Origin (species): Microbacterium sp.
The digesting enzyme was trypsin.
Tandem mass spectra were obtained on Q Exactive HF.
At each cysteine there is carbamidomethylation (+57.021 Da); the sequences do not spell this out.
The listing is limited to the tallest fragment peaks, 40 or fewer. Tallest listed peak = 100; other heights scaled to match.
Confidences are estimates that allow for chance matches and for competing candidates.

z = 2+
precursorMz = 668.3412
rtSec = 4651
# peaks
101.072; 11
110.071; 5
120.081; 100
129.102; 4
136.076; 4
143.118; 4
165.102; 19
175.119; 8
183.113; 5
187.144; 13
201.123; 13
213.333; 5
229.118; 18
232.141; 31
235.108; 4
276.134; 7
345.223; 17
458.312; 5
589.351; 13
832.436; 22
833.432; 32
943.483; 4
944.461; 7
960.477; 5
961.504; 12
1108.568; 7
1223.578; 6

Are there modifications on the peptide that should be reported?
Modifications to report: none.

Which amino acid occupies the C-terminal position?
R, arginine.

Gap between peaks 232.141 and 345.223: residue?
The distance between the peaks is 113.082, which fits the residue mass of leucine or isoleucine (L/I), 113.084.

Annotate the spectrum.
imm. Q = 101.072 | imm. F = 120.081 | y1 = 175.119 | a2 = 201.123 | b2 = 229.118 | y2 = 232.141 | int(FQ) = 276.134 | y3 = 345.223 | y4 = 458.312 | y5 = 589.351 | y7 = 832.436

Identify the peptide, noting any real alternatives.
LDFQNEMLLGR
Probability correct: 99%
Other contenders: -

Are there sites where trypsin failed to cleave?
Zero missed sites.

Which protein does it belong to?
DUF917 domain-containing protein (NMQ05_01570, A0ACD4B6C6, Microbacterium maritypicum), residues 286 to 296 (other genes whose proteins hold it: 3).